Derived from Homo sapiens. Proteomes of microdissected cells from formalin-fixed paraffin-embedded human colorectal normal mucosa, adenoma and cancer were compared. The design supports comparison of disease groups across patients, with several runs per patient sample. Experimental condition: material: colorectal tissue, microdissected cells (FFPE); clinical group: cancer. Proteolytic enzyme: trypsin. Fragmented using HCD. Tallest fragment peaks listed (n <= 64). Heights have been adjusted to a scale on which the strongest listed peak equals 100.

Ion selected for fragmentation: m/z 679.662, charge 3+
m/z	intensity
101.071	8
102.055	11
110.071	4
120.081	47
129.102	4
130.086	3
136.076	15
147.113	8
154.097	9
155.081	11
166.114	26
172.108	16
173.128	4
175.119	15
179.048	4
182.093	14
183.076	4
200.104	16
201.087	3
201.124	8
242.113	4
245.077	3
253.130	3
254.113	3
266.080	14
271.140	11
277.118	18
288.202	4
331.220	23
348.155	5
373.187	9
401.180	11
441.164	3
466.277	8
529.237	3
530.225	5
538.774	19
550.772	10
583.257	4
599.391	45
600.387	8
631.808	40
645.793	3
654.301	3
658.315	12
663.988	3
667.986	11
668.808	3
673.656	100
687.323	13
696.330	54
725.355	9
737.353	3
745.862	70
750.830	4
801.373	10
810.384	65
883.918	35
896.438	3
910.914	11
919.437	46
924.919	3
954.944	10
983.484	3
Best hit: QAAFEVEGESSGAGLSADRR
Estimated probability: 99%
Alternatives: none
Modifications: none; Chemical formula: C83H133N27O33; Cleavages seen: 9 of 19
What each peak is:
175.119 y1
331.220 y2
166.114 y2^2
538.774 y11^2
631.808 y13^2
696.330 y14^2
745.862 y15^2
810.384 y16^2
883.918 y17^2
919.437 y18^2
200.104 b2
271.140 b3
687.323 y14-H2O^2
737.353 y15-NH3^2
801.373 y16-H2O^2
182.093 b2-H2O
183.076 b2-NH3
253.130 b3-H2O
254.113 b3-NH3
401.180 b4-NH3
529.237 b5-H2O
530.225 b5-NH3
101.071 a1
172.108 a2
673.656 prec-H2O^3
173.128 int LS-CO
201.124 int LS
277.118 int FE
348.155 int AFE
102.055 Imm-E
120.081 Imm-F